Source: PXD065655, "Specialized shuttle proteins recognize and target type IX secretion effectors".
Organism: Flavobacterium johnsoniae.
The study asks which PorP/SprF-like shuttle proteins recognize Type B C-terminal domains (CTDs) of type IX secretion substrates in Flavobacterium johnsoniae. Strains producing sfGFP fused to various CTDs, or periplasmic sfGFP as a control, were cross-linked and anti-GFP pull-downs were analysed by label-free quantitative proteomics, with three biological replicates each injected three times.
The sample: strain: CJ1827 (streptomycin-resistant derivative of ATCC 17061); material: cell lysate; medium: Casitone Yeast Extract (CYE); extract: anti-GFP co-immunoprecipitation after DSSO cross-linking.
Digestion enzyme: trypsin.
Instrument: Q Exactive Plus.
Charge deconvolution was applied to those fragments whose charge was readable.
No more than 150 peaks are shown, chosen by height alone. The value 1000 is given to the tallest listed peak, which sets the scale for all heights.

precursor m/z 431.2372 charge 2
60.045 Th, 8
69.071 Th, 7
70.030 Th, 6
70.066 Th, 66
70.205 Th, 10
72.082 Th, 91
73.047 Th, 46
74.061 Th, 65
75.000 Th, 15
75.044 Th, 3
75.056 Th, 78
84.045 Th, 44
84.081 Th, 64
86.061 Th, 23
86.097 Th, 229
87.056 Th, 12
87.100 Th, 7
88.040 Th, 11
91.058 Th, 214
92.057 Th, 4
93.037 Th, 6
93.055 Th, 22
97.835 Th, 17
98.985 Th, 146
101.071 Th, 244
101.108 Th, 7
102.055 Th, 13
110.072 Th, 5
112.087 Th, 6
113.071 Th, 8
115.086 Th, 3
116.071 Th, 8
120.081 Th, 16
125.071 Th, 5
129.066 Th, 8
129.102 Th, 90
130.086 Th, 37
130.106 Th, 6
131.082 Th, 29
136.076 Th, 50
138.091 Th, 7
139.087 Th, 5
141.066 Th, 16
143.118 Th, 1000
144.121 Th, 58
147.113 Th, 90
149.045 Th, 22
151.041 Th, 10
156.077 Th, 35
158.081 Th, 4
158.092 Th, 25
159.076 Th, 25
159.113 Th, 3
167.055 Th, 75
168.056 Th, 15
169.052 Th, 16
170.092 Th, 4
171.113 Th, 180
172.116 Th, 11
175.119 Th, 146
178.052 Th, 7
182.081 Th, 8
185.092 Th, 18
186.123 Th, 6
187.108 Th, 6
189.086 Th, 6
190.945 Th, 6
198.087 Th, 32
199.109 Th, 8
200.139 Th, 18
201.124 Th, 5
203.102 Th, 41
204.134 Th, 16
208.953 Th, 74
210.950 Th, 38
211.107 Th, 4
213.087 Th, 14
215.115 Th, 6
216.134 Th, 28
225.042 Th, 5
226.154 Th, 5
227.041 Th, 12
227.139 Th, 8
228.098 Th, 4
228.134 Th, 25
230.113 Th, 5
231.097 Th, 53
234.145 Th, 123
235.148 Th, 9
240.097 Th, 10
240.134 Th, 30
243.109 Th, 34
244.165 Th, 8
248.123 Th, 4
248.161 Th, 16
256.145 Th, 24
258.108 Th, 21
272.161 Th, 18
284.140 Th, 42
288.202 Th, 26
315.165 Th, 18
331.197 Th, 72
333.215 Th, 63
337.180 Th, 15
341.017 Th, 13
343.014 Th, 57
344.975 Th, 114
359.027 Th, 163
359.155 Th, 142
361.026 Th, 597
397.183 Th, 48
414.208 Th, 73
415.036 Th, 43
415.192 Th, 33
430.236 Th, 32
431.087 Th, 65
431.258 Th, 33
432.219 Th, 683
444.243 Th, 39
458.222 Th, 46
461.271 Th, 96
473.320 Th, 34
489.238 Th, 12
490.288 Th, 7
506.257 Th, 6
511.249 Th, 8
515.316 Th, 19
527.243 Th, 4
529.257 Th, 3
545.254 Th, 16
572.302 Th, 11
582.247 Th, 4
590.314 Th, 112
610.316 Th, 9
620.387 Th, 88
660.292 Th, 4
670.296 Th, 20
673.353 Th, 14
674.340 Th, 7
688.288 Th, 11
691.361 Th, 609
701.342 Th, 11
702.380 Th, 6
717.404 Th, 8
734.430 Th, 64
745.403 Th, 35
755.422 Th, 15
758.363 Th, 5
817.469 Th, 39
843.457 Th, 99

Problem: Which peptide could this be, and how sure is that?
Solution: GITEQVSK (almost certain)

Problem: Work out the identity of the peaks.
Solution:
- Imm-S, 60.045
- Imm-V, 72.082
- Imm-T, 74.061
- Imm-E-H2O, 84.045
- Imm-K-NH3, 84.081
- Imm-L/I, 86.097
- Imm-L/I 13C, 87.100
- Imm-Q, 101.071
- Imm-K, 101.108
- Imm-E, 102.055
- y1-H2O, 129.102
- y1-NH3, 130.086
- y1-H2O 13C, 130.106
- a2, 143.118
- a2 13C, 144.121
- y1, 147.113
- internal VS-CO, 159.113
- b2, 171.113
- b2 13C, 172.116
- internal VS, 187.108
- internal QV-CO, 200.139
- internal TE-CO, 203.102
- internal TE-H2O, 213.087
- y2-H2O, 216.134
- internal QV, 228.134
- internal EQ-CO, 230.113
- internal TE, 231.097
- y2, 234.145
- y2 13C, 235.148
- internal EQ-H2O, 240.097
- a3, 244.165
- internal EQ, 258.108
- b3, 272.161
- internal QVS, 315.165
- y3, 333.215
- y6-H2O^2+, 337.180
- internal TEQ, 359.155
- y4-NH3, 444.243
- internal TEQV, 458.222
- y4, 461.271
- b5-H2O, 511.249
- b5, 529.257
- y5-H2O, 572.302
- y5, 590.314
- b6-H2O, 610.316
- y6-H2O, 673.353
- y6-NH3, 674.340
- y6, 691.361

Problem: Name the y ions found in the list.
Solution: y1, y2, y3, y4, y5 and y6.

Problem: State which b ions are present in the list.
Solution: b2, b3 and b5.

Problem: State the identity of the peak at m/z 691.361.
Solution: The peak at m/z 691.361 is y6: the last 6 residues (TEQVSK), charge 1+.

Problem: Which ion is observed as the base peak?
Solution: The peak at m/z 143.118 is the ion a2, which here means the first 2 residues (GI), charge 1+, minus CO.